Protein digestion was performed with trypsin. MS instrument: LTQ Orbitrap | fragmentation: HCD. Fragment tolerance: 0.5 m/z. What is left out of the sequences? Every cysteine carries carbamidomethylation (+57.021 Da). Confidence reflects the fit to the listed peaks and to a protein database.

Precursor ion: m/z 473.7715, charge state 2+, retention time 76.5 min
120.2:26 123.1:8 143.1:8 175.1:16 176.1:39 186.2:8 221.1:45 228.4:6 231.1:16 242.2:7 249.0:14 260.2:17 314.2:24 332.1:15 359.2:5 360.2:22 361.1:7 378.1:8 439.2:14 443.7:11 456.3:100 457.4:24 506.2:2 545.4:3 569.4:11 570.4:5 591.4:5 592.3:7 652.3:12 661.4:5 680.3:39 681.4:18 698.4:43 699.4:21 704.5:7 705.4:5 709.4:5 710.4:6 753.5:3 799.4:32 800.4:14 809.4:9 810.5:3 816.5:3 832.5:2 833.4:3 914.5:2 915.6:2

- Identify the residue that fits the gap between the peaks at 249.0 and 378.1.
  The spacing comes out at 129.1. That corresponds to glutamate (E), residue mass 129.0.

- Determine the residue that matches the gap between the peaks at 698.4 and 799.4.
  Gap: 101.0 | Match: threonine (T) | Residue mass: 101.0

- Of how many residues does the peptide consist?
  Number of residues: 8.

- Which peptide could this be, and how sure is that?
  FTELPLAR
Confidence in the match: firm
Not ruled out: -

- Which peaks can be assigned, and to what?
  y1 = 175.1; y3 = 359.2; y4 = 456.3; y5 = 569.4; y6 = 698.4; y7 = 799.4; b2 = 249.0; b3 = 378.1; y4-NH3 = 439.2; b2-H2O = 231.1; b3-H2O = 360.2; a2 = 221.1; y4 M+1 = 457.4; y5 M+1 = 570.4; y6 M+1 = 699.4; y7 M+1 = 800.4